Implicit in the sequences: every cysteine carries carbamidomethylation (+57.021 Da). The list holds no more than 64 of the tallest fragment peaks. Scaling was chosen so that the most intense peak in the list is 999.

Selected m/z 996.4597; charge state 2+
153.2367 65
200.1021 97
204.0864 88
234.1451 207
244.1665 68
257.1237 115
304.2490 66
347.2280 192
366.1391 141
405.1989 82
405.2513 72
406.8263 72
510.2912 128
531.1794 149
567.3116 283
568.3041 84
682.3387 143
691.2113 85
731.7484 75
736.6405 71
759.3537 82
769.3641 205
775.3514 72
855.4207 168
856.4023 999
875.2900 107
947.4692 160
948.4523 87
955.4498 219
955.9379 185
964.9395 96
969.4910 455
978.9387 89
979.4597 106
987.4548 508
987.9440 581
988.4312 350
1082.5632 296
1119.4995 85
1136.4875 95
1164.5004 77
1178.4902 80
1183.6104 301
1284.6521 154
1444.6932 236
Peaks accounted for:
234.1451  y2 +SK
347.2280  y3 +L
510.2912  y4 +Y
567.3116  y5 +G
682.3387  y6 +N(deam)
769.3641  y7 +S
856.4023  y8 +S
969.4910  y9 +I
1082.5632  y10 +L
1183.6104  y11 +T
1284.6521  y12 +T
1444.6932  y13 +C
257.1237  b3 +QGA
1136.4875  b11
531.1794  b6-17
691.2113  b7-17
987.4548  parent-18^2
987.9440  parent-17^2
Possible peptides:
1. QGASGM(ox)CTTLISSN(deam)GYLSK | 98%
Mods: oxidation on M6 and deamidation on N14
Chemical formula: C81H134N22O32S2
Calculated monoisotopic mass: 1990.8976 Da
Precursor error: +3.6 ppm
Precursor neutral mass: 1990.905 Da
Stretches of unproven order: Q1-A3, S4-M6, S18-K19

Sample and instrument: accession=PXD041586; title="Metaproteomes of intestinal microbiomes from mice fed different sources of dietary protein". Conditions of this sample: strain: C57BL/6J; material: feces; treatment: 20% casein protein diet. Protein cleavage by trypsin. Instrument = Q Exactive HF; fragmentation = HCD.